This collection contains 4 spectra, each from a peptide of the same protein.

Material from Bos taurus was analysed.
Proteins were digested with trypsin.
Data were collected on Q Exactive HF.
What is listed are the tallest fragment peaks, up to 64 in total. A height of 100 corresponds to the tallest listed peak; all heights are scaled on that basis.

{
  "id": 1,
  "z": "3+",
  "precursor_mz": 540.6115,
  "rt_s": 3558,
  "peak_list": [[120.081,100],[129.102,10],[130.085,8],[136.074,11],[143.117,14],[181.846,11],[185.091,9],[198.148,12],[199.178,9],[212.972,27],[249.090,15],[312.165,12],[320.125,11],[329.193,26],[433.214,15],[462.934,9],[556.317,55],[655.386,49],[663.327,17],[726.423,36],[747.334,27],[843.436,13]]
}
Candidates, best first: {"M[Oxidation]TALAQDFAVNLGPR": 0.99}
Annotation:
120.081 F immonium
185.091 b2-CH4SO
249.090 b2
312.165 y3-NH3
320.125 b3
329.193 y3
433.214 b4
556.317 y5
655.386 y6
726.423 y7
747.334 b7

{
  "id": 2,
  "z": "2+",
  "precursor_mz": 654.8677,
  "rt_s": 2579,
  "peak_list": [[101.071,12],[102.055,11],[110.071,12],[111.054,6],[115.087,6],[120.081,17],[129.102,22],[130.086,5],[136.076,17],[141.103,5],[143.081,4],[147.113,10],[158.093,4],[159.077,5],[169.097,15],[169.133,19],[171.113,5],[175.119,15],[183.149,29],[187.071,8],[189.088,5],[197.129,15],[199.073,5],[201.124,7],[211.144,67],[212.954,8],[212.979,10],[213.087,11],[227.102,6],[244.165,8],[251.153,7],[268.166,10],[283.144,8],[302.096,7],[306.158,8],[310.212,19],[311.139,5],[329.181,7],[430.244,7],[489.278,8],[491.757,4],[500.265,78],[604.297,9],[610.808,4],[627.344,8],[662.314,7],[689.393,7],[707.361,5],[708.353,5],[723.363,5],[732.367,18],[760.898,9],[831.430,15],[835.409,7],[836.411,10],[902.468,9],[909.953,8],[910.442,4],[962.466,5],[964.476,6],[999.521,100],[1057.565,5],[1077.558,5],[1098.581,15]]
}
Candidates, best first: {"LPVPAVQDTVNR": 0.99}
Annotation:
101.071 Q immonium
141.103 int. PA-CO
158.093 y1-NH3
169.097 int. PA
169.133 int. PV-CO
171.113 int. AV
175.119 y1
183.149 a2
197.129 int. PV
201.124 int. TV
211.144 b2
268.166 int. VPA
310.212 b3
489.278 y4
500.265 y9++
732.367 y6
831.430 y7
902.468 y8
999.521 y9
1098.581 y10

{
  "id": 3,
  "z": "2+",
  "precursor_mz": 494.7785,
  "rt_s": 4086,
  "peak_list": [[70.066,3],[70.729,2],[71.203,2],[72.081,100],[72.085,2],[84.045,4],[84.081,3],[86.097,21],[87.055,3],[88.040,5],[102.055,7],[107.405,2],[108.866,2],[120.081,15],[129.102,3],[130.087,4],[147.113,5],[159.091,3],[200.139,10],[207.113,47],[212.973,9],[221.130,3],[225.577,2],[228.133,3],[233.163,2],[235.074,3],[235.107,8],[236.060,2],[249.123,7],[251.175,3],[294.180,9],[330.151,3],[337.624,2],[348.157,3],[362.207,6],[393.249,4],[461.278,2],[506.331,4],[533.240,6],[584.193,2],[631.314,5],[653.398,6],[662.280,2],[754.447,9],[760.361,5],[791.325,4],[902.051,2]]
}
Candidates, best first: {"SFTFIVFK": 0.99}
Annotation:
72.081 V immonium
84.081 K-NH3 immonium
86.097 L/I immonium
120.081 F immonium
129.102 y1-H2O
130.087 y1-NH3
147.113 y1
207.113 a2
221.130 int. FT-CO
235.107 b2
249.123 int. FT
294.180 y2
362.207 int. TFI
393.249 y3
461.278 int. TFIV
506.331 y4
653.398 y5
754.447 y6

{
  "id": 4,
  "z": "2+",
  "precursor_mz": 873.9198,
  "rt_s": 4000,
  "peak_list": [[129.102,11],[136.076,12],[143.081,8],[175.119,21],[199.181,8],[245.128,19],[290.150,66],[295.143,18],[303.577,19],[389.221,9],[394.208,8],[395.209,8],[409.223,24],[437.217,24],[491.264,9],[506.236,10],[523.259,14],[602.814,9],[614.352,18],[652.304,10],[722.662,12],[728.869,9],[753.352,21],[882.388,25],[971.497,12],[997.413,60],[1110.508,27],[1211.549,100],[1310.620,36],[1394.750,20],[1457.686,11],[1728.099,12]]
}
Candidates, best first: {"AAFFVTLDETEQGYR": 0.99}
Annotation:
136.076 Y immonium
143.081 b2
175.119 y1
290.150 b3
295.143 int. FF
395.209 y3
409.223 a4
437.217 b4
506.236 y4-NH3
523.259 y4
652.304 y5
753.352 y6
882.388 y7
997.413 y8
1110.508 y9
1211.549 y10
1310.620 y11
1457.686 y12

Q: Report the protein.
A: Carnitine O-palmitoyltransferase 1, muscle isoform (CPT1A, A0A3Q1M507).

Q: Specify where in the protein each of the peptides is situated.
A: LPVPAVQDTVNR (174-185), MTALAQDFAVNLGPR (202-216), AAFFVTLDETEQGYR (414-428), SFTFIVFK (456-463).

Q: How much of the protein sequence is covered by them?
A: 50 of 773 residues, which is 6%.